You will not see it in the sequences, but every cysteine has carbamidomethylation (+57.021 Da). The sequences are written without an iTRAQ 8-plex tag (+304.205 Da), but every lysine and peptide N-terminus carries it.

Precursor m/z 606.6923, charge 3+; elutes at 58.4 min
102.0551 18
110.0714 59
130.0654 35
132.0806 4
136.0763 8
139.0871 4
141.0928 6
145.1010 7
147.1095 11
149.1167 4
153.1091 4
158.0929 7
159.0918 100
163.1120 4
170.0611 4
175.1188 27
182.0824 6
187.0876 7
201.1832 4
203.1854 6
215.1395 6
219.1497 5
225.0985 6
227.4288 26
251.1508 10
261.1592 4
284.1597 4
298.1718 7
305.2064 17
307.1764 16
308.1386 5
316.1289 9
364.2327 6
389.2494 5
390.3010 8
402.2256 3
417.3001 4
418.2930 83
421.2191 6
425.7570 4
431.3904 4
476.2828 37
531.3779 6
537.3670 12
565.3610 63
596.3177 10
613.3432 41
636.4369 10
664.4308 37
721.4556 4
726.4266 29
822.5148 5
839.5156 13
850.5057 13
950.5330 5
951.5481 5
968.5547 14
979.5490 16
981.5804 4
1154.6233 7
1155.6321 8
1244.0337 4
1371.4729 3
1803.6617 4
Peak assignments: imm(E) at 102.0551, imm(H) at 110.0714, y1-NH3 at 158.0929, imm(W) at 159.0918, y1 at 175.1188, int. TI at 215.1395, int. HS at 225.0985, int. LH at 251.1508, y5-H2O^2 at 298.1718, y5^2 at 307.1764, int. WE at 316.1289, int. ILH at 364.2327, y3 at 389.2494, a1 at 390.3010, b1 at 418.2930, y4 at 476.2828, a2 at 537.3670, b2 at 565.3610, y5-NH3 at 596.3177, y5 at 613.3432, a3 at 636.4369, b3 at 664.4308, y6 at 726.4266, a4 at 822.5148, y7 at 839.5156, b4 at 850.5057, y8-H2O at 950.5330, y8 at 968.5547, b5 at 979.5490, y9 at 1154.6233, y9 iso1 at 1155.6321
Rank 1: LFVWEILHSTIR
Estimated confidence: 99%
Modifications: only the fixed ones
Elemental formula: C80[13C]7H136N21[15N]O20
Calculated mass: 1817.0506 Da
Error: +2.4 ppm
Backbone bonds with an ion: 10 of 11
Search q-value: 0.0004
Neutral mass: 1817.055 Da

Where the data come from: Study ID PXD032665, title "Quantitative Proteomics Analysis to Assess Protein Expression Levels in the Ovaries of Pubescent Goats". Material from Capra hircus was analysed. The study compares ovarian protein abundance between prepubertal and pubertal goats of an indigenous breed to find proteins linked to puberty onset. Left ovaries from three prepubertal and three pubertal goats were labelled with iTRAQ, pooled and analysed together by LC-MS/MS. Sample details: strain: Anhui white goat; material: ovary; itraq mix: prepubertal and pubertal ovaries. Cleavage enzyme: trypsin. The instrument used was Q Exactive HF.